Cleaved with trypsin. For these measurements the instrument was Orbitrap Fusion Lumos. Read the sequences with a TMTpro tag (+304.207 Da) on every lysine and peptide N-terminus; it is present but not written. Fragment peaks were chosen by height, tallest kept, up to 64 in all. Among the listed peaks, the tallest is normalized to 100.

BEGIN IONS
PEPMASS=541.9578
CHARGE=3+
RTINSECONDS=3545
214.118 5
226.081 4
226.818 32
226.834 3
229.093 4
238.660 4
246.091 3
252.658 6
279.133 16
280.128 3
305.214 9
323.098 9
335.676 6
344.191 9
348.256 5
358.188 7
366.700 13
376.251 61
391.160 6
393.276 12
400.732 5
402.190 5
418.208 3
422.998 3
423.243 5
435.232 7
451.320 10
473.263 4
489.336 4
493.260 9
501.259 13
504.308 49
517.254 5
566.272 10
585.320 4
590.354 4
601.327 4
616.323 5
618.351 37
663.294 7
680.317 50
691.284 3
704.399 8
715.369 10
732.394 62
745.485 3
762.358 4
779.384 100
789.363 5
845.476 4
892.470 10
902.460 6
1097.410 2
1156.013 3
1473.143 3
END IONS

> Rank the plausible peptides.
AQNNIVNMRPY, probability 99%

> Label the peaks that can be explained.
{"y(6)+": 779.38, "b(4)+": 732.39, "b(1)+": 376.25, "y(5)+": 680.32, "b(2)+": 504.31, "b(3)+": 618.35, "y(2)+": 279.13, "int(VNMR)": 501.26, "y(4)+": 566.27, "b(4)-NH3+": 715.37, "y(7)+": 892.47, "whole tag": 305.21, "a(4)+": 704.40, "y(5)-NH3+": 663.29, "y(3)+": 435.23, "int(NMR)": 402.19, "a(1)+": 348.26, "int(VN)": 214.12, "b(3)-NH3+": 601.33, "b(5)+": 845.48, "y(6)-NH3+": 762.36, "a(3)+": 590.35, "int(NN)": 229.09, "int(NM)": 246.09, "y(3)-NH3+": 418.21}

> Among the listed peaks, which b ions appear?
b1, b2, b3, b4 and b5.

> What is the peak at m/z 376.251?
m/z 376.251 = b(1)+; the first residue (A), charge 1+.

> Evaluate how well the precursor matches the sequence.
The m/z calculates to 541.9581, so the error is -0.5 ppm.

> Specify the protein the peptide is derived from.
ATP synthase gamma chain (atpG, Q6MGM6), residues 35 to 45.